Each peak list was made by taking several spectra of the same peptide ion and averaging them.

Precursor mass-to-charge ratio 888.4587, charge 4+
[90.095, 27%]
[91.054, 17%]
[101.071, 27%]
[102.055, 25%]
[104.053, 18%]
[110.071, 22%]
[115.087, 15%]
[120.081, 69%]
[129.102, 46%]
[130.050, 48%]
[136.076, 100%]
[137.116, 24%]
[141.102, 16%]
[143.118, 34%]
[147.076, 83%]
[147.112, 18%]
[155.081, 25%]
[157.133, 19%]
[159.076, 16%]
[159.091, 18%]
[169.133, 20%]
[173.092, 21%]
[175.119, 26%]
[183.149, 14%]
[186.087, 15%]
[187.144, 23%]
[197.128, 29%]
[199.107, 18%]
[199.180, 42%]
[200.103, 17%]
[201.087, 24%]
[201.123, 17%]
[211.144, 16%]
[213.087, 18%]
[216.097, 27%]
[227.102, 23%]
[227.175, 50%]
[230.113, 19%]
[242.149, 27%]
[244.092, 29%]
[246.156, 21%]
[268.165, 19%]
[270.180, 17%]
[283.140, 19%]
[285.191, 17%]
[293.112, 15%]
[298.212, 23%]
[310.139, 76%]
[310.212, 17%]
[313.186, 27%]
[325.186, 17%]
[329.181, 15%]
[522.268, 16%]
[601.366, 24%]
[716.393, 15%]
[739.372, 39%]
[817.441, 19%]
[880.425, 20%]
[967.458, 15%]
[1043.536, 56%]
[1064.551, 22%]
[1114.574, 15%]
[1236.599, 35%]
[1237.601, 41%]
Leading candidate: AEGPAKGQPMLNTAIDAAEMILTLAPETN[Deamidated]GQVAVK
Certainty: high, 90%
Alternatives: n/a
Elemental formula: C153H256N40O52S2
Matched intensity: 23%
Bonds covered: 9 of 34
Source protein: Respiratory nitrate reductase 1 alpha chain (narG, P09152)
Position in protein: 936-970
Residues the ladder does not order: A1-E2, G3-Q8, P9-M10, L11-L24, P26-E27, G30-V34
Peaks accounted for:
* 101.071 = imm(Q)
* 102.055 = imm(E)
* 104.053 = imm(M)
* 129.102 = y_1-H2O
* 147.112 = y_1
* 173.092 = a_2
* 201.087 = b_2
* 230.113 = a_3
* 522.268 = y_10++
* 601.366 = y_6
* 716.393 = y_7
* 739.372 = b_8
* 817.441 = y_8
* 967.458 = b_10
* 1043.536 = y_10
* 1114.574 = y_11

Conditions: Sampled organism(s): Escherichia coli. The experiment used HCD for fragmentation.